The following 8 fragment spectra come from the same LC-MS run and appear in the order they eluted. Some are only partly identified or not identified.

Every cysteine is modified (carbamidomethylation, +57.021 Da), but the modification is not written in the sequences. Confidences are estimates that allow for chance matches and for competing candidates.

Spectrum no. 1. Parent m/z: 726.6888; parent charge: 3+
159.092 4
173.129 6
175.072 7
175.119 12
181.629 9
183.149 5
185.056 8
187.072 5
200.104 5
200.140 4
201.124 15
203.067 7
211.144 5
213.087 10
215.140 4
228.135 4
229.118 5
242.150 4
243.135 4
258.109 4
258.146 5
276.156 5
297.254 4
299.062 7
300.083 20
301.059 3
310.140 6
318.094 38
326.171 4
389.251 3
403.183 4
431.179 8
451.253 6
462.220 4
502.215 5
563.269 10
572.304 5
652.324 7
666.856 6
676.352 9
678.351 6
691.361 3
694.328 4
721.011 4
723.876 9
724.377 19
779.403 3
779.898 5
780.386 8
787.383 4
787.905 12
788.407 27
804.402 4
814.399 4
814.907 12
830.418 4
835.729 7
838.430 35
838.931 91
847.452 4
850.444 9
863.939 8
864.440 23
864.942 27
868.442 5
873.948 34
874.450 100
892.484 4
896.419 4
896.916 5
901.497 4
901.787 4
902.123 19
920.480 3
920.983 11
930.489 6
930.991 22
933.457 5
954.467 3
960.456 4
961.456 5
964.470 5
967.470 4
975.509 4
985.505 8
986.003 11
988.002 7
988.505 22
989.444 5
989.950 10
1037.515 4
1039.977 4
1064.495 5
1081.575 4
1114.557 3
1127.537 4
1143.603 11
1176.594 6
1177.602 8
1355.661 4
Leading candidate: DSDLATQN(+0.98)RPLWQCFLGR
Confidence in the match: 0.65
Other candidates: DSDLATQNRPLWQCFLGR as its M+1 isotope - 0.20; DSDLATQ(+0.98)NRPLWQCFLGR - 0.10
Peak annotations for the first candidate: y(1) = 175.119 | y(5) = 652.324 | y(6) = 780.386 | y(9) = 1176.594 | y(10)^2+ = 666.856 | y(11)^2+ = 724.377 | y(12)^2+ = 788.407 | y(13)^2+ = 838.931 | y(14)^2+ = 874.450 | y(15)^2+ = 930.991 | y(16)^2+ = 988.505 | b(2) = 203.067 | b(3) = 318.094 | b(4) = 431.179 | b(5) = 502.215 | y(12)-NH3^2+ = 779.898 | y(13)-NH3^2+ = 830.418 | b(2)-H2O = 185.056 | b(3)-H2O = 300.083 | a(2) = 175.072 | a(4) = 403.183 | precursor-NH3^3+ = 721.011 | internal PL-CO = 183.149 | internal DL-CO = 201.124 | internal PL = 211.144 | internal DL = 229.118 | W immonium = 159.092 | y(9) isotope = 1177.602

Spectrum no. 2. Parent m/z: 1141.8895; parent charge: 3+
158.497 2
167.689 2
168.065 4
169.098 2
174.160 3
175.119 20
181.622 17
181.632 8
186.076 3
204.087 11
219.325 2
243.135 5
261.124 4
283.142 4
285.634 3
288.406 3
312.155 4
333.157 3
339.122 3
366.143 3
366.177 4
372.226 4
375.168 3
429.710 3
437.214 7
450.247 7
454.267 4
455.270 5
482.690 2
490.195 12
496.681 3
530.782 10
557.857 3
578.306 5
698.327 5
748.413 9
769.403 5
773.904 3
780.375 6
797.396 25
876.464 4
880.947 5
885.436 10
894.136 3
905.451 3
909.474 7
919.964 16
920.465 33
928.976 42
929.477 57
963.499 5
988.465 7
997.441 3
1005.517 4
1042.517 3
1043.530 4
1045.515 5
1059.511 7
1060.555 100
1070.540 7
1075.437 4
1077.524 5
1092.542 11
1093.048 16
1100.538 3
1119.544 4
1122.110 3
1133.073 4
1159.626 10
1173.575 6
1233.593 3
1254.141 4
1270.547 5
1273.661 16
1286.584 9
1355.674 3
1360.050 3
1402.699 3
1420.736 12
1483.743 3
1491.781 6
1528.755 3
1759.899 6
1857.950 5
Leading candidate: LESVSFNQTAPYNDPPGNAFNVPSQGLQFQR as its M+1 isotope
Confidence in the match: 0.98
Other candidates: -
Calculated mass: 3421.6327 Da
Peak annotations: y(1) = 175.119 | y(3) = 450.247 | y(4) = 578.306 | y(6) = 748.413 | y(7) = 876.464 | y(8) = 963.499 | y(9) = 1060.555 | y(9)^2+ = 530.782 | y(10) = 1159.626 | y(11) = 1273.661 | y(12) = 1420.736 | y(13) = 1491.781 | y(16) = 1759.899 | y(17)^2+ = 928.976 | y(21)^2+ = 1173.575 | b(2) = 243.135 | b(10) = 1077.524 | y(17)-H2O^2+ = 919.964 | y(17)-NH3^2+ = 920.465 | b(3)-H2O = 312.155 | b(10)-H2O = 1059.511 | internal AP = 169.098 | internal PY = 261.124 | internal NAF = 333.157 | internal PPGN = 366.177 | internal PYN = 375.168 | internal PPGNA = 437.214 | internal PYND = 490.195 | y(17)^2+ isotope = 929.477

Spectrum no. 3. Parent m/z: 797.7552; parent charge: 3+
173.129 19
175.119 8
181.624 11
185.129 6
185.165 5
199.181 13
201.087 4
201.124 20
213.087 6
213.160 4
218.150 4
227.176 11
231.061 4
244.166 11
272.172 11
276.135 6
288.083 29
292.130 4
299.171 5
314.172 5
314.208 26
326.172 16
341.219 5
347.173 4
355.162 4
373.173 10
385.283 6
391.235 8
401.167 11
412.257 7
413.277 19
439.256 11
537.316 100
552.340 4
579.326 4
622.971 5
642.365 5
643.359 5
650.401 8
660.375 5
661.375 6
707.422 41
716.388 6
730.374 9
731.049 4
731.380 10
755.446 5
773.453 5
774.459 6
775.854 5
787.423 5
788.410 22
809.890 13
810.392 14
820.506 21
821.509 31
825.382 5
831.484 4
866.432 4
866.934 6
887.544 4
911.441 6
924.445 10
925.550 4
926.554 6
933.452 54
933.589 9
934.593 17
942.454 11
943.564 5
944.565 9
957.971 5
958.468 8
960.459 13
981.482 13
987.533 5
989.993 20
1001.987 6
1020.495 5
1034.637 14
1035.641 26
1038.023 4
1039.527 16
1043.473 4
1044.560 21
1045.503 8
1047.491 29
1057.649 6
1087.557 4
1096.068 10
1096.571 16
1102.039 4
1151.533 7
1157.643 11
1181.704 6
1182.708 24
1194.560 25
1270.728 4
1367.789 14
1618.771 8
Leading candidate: SLLVIPNTLAVNAAQDSTDLVAK with a calcium ion in place of two protons (+37.947 Da) (unlocalised)
Confidence in the match: 0.40
Other candidates: -
Peak annotations: y(2) = 218.150 | y(18)^2+ = 933.452 | y(19)^2+ = 989.993 | y(20)^2+ = 1039.527 | y(21)^2+ = 1096.068 | y(21)^3+ = 731.049 | b(2) = 201.124 | b(3) = 314.208 | b(4) = 413.277 | y(7)-NH3 = 716.388 | y(18)-H2O^2+ = 924.445 | y(19)-NH3^2+ = 981.482 | y(21)-NH3^2+ = 1087.557 | a(2) = 173.129 | a(4) = 385.283 | y(21)^3+ isotope = 731.380 | y(21)^2+ isotope = 1096.571

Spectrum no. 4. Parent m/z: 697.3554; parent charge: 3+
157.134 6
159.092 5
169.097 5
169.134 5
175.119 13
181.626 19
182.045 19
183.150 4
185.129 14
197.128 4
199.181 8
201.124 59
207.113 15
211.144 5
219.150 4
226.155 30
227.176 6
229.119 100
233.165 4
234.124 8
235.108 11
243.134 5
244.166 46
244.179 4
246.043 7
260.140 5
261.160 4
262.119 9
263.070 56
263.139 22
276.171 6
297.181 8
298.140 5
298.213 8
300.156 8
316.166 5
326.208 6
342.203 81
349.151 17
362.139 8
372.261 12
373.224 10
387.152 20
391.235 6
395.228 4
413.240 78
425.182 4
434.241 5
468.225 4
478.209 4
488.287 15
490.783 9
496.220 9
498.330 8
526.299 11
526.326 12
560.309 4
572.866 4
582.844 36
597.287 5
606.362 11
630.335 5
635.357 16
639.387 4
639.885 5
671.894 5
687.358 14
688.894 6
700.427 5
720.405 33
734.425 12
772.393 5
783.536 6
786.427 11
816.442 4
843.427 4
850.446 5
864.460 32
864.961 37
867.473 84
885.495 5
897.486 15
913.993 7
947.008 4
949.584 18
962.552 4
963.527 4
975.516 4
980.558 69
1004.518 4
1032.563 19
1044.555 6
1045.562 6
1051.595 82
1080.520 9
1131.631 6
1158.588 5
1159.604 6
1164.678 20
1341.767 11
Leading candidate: DM(+15.99)VPSSDPIVFVVGAFAHGK as its M+1 isotope
Confidence in the match: 0.90
Other candidates: -
Calculated mass: 2088.0350 Da
Taxon: Cricetulus griseus
Peak annotations: y(6) = 630.335 | y(7) = 687.358 | y(8) = 786.427 | y(9) = 885.495 | y(10) = 1032.563 | y(11) = 1131.631 | y(13) = 1341.767 | y(17)^2+ = 864.460 | y(18)^2+ = 913.993 | b(2) = 263.070 | b(3) = 362.139 | b(3)-CH4SO = 298.140 | y(17)^2+ isotope = 864.961

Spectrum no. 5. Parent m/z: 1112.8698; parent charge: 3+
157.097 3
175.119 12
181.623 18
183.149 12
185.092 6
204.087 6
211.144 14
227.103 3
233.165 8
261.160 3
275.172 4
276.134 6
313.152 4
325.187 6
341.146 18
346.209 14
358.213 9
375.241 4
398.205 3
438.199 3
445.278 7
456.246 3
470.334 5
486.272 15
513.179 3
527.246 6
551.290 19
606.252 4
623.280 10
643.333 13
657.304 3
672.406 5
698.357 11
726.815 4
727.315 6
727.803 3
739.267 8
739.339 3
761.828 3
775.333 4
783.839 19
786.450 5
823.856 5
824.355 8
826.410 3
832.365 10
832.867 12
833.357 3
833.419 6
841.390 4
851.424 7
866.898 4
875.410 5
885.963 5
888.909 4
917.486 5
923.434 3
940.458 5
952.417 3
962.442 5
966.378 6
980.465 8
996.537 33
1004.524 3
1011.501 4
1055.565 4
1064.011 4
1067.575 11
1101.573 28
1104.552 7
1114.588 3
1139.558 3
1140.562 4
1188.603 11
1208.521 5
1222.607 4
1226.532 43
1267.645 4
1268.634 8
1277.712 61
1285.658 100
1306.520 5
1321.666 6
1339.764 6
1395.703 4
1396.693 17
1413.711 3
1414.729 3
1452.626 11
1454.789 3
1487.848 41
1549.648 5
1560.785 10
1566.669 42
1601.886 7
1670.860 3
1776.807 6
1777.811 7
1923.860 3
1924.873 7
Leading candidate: FILD(-18.01)GWHEMDPENPLFQPSPSMNNLVAQK
Confidence in the match: 0.80
Other candidates: -
Peak annotations: y(2) = 275.172 | y(3) = 346.209 | y(4) = 445.278 | y(6) = 672.406 | y(7) = 786.450 | y(8) = 917.486 | y(9) = 1004.524 | y(10) = 1101.573 | y(10)^2+ = 551.290 | y(11) = 1188.603 | y(12) = 1285.658 | y(12)^2+ = 643.333 | y(13) = 1413.711 | y(14) = 1560.785 | y(16)^2+ = 885.963 | b(2) = 261.160 | b(7) = 851.424 | b(8) = 980.465 | b(10) = 1226.532 | b(12) = 1452.626 | b(12)^2+ = 726.815 | b(13) = 1566.669 | b(13)^2+ = 783.839 | b(14)^2+ = 832.365 | b(15) = 1776.807 | b(15)^2+ = 888.909 | b(16) = 1923.860 | b(16)^2+ = 962.442 | y(12)-H2O = 1267.645 | y(12)-NH3 = 1268.634 | y(13)-H2O = 1395.703 | y(13)-NH3 = 1396.693 | y(13)-H2O^2+ = 698.357 | y(20)-H2O^2+ = 1104.552 | b(10)-H2O = 1208.521 | b(13)-NH3 = 1549.648 | b(13)-NH3^2+ = 775.333 | b(14)-NH3^2+ = 823.856 | a(2) = 233.165 | internal PS-CO = 157.097 | internal PL-CO = 183.149 | internal PS = 185.092 | internal PL = 211.144 | internal PE = 227.103 | internal FQ = 276.134 | internal QPS = 313.152 | internal NPL = 325.187 | internal PEN = 341.146 | internal PLF = 358.213 | internal PENP = 438.199 | internal PLFQ = 486.272 | internal HEMD = 513.179 | internal PSMNNL = 657.304 | b(12)^2+ isotope = 727.315 | b(14)-NH3^2+ isotope = 824.355 | b(14)^2+ isotope = 832.867 | b(15) isotope = 1777.811 | b(16) isotope = 1924.873

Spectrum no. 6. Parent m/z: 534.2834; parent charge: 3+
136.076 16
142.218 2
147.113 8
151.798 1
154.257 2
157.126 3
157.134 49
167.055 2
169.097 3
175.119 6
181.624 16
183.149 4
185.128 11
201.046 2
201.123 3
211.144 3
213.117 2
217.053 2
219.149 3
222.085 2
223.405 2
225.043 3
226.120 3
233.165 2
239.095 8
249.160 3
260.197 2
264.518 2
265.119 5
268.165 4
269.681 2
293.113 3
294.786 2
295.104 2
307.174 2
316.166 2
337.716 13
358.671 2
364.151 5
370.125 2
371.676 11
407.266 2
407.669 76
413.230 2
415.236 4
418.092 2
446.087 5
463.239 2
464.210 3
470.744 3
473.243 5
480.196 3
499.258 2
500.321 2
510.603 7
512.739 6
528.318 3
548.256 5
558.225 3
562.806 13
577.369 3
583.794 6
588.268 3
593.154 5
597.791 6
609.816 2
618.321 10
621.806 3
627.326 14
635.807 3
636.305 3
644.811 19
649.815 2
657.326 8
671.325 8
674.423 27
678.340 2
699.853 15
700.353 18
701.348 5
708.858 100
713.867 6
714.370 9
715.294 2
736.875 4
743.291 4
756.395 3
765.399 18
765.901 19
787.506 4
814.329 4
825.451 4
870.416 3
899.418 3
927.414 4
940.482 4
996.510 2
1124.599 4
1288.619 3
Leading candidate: ALYEALDLPAVFLK and a calcium ion in place of two protons (+37.947 Da), position not fixed by the fragments
Confidence in the match: 0.90
Other candidates: -
Peak annotations: y(1) = 147.113 | y(2) = 260.197 | y(3) = 407.266 | y(5) = 577.369 | y(6) = 674.423 | y(6)^2+ = 337.716 | y(7) = 787.506 | y(8) = 940.482 | y(8)^2+ = 470.744 | y(10) = 1124.599 | y(10)^2+ = 562.806 | y(11)^2+ = 627.326 | y(12)^2+ = 708.858 | y(13)^2+ = 765.399 | y(13)^3+ = 510.603 | b(2) = 185.128 | b(7) = 814.329 | b(8) = 927.414 | y(11)-H2O^2+ = 618.321 | y(12)-H2O^2+ = 699.853 | y(13)-H2O^2+ = 756.395 | a(2) = 157.134 | a(8) = 899.418 | internal PA = 169.097 | internal LP-CO = 183.149 | internal LP = 211.144 | internal YE-CO = 265.119 | internal PAV = 268.165 | internal YE = 293.113 | internal YEA = 364.151 | internal PAVF = 415.236 | internal PAVFL = 528.318 | Y immonium = 136.076 | y(12)-H2O^2+ isotope = 700.353 | y(13)^2+ isotope = 765.901

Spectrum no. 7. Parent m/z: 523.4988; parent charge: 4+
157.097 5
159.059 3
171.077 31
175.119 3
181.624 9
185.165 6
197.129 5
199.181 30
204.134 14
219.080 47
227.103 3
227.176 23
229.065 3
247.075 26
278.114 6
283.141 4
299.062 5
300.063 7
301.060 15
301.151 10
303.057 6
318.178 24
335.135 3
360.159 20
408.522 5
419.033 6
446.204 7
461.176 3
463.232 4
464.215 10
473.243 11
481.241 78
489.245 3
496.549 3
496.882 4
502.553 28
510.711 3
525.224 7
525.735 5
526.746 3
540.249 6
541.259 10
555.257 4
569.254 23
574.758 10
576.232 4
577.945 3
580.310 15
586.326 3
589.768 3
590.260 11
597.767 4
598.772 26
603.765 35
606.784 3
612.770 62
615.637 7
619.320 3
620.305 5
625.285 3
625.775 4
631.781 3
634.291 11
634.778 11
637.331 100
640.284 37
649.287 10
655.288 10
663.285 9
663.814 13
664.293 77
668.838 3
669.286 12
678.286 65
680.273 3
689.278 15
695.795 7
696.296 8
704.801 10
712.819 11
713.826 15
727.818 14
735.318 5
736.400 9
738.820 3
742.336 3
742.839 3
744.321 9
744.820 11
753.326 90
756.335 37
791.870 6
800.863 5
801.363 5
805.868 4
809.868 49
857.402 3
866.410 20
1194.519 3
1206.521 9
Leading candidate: no confident match

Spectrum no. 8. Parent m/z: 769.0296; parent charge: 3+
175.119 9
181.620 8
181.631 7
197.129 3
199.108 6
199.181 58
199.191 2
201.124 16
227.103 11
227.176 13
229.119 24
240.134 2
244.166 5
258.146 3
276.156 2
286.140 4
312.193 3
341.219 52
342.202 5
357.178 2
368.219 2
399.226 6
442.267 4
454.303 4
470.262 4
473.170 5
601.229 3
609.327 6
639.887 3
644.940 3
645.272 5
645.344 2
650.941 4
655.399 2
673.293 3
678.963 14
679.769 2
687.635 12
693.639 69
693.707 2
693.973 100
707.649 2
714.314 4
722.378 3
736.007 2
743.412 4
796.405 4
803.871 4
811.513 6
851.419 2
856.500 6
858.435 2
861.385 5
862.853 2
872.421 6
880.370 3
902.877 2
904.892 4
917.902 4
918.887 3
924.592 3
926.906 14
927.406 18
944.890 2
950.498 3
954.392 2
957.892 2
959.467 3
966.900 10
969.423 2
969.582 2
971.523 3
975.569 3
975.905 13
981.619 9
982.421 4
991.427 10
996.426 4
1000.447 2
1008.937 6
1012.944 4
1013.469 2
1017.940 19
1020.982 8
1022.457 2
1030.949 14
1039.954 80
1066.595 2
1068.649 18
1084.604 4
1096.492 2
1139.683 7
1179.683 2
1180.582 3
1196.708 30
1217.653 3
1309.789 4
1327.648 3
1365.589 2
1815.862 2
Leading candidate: LIPEMDQIFTEVEMTTLEK with a calcium ion in place of two protons (+37.947 Da); the site is not settled
Confidence in the match: 0.90
Other candidates: -
Peak annotations: y(2) = 276.156 | y(6) = 722.378 | y(7) = 851.419 | y(10) = 1180.582 | y(11) = 1327.648 | y(14)^2+ = 861.385 | y(15)^2+ = 926.906 | y(16)^2+ = 991.427 | y(17)^2+ = 1039.954 | y(17)^3+ = 693.639 | y(18)^2+ = 1096.492 | b(2) = 227.176 | y(2)-H2O = 258.146 | y(15)-H2O^2+ = 917.902 | y(16)-H2O^2+ = 982.421 | y(17)-H2O^2+ = 1030.949 | a(2) = 199.181 | y(17)^3+ isotope = 693.973 | y(15)^2+ isotope = 927.406

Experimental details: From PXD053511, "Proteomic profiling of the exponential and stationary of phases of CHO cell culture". Sample organism: Cricetulus griseus. Cleaved with trypsin. For these measurements the instrument was Orbitrap Eclipse and fragmentation was done by HCD.